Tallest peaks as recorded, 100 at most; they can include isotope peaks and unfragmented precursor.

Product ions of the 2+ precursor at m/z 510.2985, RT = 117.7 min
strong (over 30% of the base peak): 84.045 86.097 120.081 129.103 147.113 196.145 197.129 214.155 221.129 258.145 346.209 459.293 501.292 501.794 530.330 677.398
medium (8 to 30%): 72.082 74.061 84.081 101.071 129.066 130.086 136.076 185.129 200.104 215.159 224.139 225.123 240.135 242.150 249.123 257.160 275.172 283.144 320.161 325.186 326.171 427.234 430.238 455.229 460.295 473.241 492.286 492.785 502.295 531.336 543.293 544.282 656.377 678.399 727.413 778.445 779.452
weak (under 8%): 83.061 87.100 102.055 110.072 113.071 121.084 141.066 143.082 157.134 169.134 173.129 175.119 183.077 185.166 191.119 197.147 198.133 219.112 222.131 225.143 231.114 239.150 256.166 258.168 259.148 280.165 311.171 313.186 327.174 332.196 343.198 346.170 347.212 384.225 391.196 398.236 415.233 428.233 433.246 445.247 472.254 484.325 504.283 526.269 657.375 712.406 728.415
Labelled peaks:
147.113	y1 +K
275.172	y2 +Q
346.209	y3 +A
459.293	y4 +L
530.330	y5 +A
677.398	y6 +F
778.445	y7 +T
242.150	b2 +QL
343.198	b3 +T
129.103	y1-H2O
130.086	y1-NH3
257.160	y2-H2O
258.145	y2-NH3
224.139	b2-H2O
225.123	b2-NH3
325.186	b3-H2O
326.171	b3-NH3
472.254	b4-H2O
473.241	b4-NH3
543.293	b5-H2O
544.282	b5-NH3
656.377	b6-H2O
727.413	b7-H2O
101.071	a1
214.155	a2
501.292	precursor-H2O++
157.134	int. AL-CO
185.129	int. AL
191.119	int. FA-CO
200.104	int. AQ
219.112	int. FA
221.129	int. TF-CO
231.114	int. TF-H2O
249.123	int. TF
256.166	int. ALA
313.186	int. LAQ
320.161	int. TFA
332.196	int. FAL
384.225	int. ALAQ
433.246	int. LTFA
74.061	imm T
84.045	imm Q-NH3
84.081	imm K-NH3
86.097	imm L/I
120.081	imm F
87.100	imm L/I isotope
121.084	imm F isotope
215.159	a2 isotope
222.131	int. TF-CO isotope
225.143	b2-H2O isotope
259.148	y2-NH3 isotope
327.174	b3-NH3 isotope
347.212	y3 isotope
460.295	y4 isotope
501.794	precursor-H2O++ isotope
502.295	precursor-H2O++ 2nd isotope
531.336	y5 isotope
657.375	b6-H2O isotope
678.399	y6 isotope
728.415	b7-H2O isotope
779.452	y7 isotope
First choice: QLTFALAQK, probability 99%
Mods: none
Molecular formula: C47H78N12O13
Bond coverage: 7 of 8
Organism: Helicobacter pylori
Termini: one end was not made by the enzyme

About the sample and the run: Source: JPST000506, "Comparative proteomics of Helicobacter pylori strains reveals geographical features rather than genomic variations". Conditions of this sample: organism: Helicobacter pylori. Digestion was done with trypsin.